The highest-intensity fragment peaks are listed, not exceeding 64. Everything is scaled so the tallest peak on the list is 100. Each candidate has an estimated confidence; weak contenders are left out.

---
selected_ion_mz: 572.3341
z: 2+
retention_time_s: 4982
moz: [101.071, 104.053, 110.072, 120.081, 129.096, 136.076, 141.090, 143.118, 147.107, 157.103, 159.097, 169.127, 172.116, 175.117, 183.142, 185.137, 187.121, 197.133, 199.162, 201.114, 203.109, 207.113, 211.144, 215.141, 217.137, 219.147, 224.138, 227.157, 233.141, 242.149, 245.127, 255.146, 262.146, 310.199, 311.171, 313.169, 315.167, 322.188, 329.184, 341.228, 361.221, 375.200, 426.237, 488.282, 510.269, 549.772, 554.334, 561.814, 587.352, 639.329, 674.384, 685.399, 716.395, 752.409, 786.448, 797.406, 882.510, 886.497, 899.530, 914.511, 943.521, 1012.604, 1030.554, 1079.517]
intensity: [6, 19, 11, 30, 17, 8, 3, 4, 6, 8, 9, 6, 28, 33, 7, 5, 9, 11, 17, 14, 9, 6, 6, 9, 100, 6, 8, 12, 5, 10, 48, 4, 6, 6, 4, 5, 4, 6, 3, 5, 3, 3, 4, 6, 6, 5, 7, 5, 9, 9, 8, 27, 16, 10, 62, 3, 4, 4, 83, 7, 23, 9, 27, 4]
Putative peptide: MIITNPIVSR
Assignment confidence: very high
Molecular formula: C50H90N14O14S; Calculated monoisotopic mass: 1142.6482 Da; Share of listed intensity explained: 50%; Backbone bonds with an ion: 7 of 9; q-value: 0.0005; Organism: Gallus gallus; Precursor neutral mass: 1142.654 Da
Peak identities: 175.117 -> y_1, 262.146 -> y_2, 361.221 -> y_3, 685.399 -> y_6, 786.448 -> y_7, 899.530 -> y_8, 1012.604 -> y_9, 245.127 -> b_2, 882.510 -> b_8, 554.334 -> y_5-NH3, 217.137 -> a_2, 211.144 -> int PI, 215.141 -> int IT, 311.171 -> int ITN-H2O, 329.184 -> int ITN, 426.237 -> int ITNP, 104.053 -> Imm-M

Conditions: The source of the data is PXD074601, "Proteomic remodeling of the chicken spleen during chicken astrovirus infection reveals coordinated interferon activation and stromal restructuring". Source species: Gallus gallus. Recorded for this sample: strain: specific-pathogen-free White Leghorn; material: spleen; time: 4 days post-infection. Proteins were cut into peptides with trypsin. Recorded on Q Exactive.